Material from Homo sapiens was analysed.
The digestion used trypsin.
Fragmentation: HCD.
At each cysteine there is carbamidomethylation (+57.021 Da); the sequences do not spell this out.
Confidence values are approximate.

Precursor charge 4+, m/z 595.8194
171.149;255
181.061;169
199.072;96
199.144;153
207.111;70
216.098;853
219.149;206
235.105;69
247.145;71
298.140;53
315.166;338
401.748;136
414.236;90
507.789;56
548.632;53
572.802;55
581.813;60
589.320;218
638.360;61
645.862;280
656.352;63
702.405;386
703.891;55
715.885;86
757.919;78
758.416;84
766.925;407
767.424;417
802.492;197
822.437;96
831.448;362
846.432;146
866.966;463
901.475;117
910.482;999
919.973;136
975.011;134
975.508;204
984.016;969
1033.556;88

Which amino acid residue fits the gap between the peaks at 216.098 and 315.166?
For a gap of 99.068, the match is valine (V), with residue mass 99.068.

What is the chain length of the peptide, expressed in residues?
20 residues.

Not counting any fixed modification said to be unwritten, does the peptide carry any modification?
None.

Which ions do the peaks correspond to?
802.49 y6
401.75 y6²⁺
507.79 y8²⁺
589.32 y9²⁺
645.86 y10²⁺
702.41 y11²⁺
766.93 y12²⁺
831.45 y13²⁺
866.97 y14²⁺
910.48 y15²⁺
984.02 y16²⁺
656.35 y16³⁺
1033.56 y17²⁺
216.10 b2
315.17 b3
414.24 b4
757.92 y12-H2O²⁺
758.42 y12-NH3²⁺
822.44 y13-H2O²⁺
901.48 y15-H2O²⁺
975.01 y16-H2O²⁺
975.51 y16-NH3²⁺
199.07 b2-NH3
298.14 b3-NH3
171.15 VV-CO internal
199.14 VV internal
219.15 VF-CO internal
247.15 VF internal
767.42 y12²⁺+i

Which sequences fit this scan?
SQVVFSAEELIYPDRRLETK
Match confidence: confident, 99%
Other candidates: none

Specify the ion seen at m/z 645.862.
The peak at m/z 645.862 is y10²⁺: the last 10 residues (IYPDRRLETK), charge 2+.

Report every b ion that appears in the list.
b2, b3 and b4.

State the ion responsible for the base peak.
m/z 910.482 is identified as y15²⁺, representing the last 15 residues (SAEELIYPDRRLETK), charge 2+.

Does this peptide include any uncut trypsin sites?
2: after R15 and R16.